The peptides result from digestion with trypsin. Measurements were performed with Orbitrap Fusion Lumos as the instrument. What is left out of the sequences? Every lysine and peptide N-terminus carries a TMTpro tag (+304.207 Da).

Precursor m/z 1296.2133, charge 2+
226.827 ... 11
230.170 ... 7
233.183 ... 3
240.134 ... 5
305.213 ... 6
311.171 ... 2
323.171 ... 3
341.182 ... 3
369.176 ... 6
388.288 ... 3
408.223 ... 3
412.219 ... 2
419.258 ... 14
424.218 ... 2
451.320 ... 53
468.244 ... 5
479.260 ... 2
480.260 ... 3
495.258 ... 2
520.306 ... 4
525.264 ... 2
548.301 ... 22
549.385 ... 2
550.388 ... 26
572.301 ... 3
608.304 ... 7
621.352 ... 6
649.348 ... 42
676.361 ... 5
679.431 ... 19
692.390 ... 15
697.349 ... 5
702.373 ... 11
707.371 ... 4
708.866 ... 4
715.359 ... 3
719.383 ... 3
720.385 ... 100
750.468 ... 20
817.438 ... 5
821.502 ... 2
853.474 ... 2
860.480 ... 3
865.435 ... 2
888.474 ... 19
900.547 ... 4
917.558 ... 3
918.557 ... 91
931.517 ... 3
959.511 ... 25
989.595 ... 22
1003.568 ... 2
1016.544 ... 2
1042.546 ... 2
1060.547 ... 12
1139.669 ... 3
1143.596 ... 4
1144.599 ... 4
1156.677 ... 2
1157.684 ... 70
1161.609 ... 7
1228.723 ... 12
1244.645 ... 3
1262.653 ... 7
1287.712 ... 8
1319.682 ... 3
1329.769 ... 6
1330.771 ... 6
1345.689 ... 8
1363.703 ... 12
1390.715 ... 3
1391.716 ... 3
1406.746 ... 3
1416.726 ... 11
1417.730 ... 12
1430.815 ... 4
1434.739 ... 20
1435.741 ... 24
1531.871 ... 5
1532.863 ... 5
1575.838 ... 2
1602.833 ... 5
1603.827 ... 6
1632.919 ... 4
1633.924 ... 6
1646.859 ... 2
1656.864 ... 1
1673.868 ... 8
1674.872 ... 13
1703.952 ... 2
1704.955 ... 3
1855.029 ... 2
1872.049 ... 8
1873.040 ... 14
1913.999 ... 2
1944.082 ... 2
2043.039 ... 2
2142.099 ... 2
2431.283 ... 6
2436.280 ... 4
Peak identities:
720.385: b4
918.557: y6
1157.684: y9
451.320: y1
649.348: b3
550.388: y2
959.511: b7
1435.741: b12 iso1
548.301: b2
989.595: y7
1434.739: b12
750.468: y4
679.431: y3
888.474: b6
692.390: a4
419.258: b1
1873.040: y17 iso1
1674.872: b15 iso1
1363.703: b11
1228.723: y10
1417.730: b12-H2O iso1
1416.726: b12-H2O
702.373: b4-H2O
1673.868: b15
1872.049: y17
1345.689: b11-H2O
1161.609: b9
1262.653: b10
1603.827: b14 iso1
305.213: cleaved tag
1330.771: y11 iso1
369.176: internal PAAE
1329.769: y11
621.352: a3
1633.924: y14 iso1
240.134: internal APA
1602.833: b14
817.438: b5
1532.863: y13 iso1
1531.871: y13
468.244: internal PAAEV
520.306: a2
1632.919: y14
1430.815: y12
1144.599: b9-H2O iso1
900.547: y6-H2O
1143.596: b9-H2O
1244.645: b10-H2O
860.480: a6
1139.669: y9-H2O
341.182: internal TAPA
1406.746: a12
931.517: a7
408.223: internal PAAPA
1704.955: y15 iso1
1042.546: b8-H2O
311.171: internal APAA
821.502: y5
479.260: internal PAAPAA
1703.952: y15
1855.029: y17-NH3
Rank 1: NETAPAATTTTAPAAPAAEVK (confident, 99%)
Mods: only the fixed ones
Precursor mass error: +0.8 ppm
Share of listed intensity explained: 86%
Bonds covered: 19 of 20
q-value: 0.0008
Taxon: Bdellovibrio bacteriovorus
Measured neutral mass: 2590.412 Da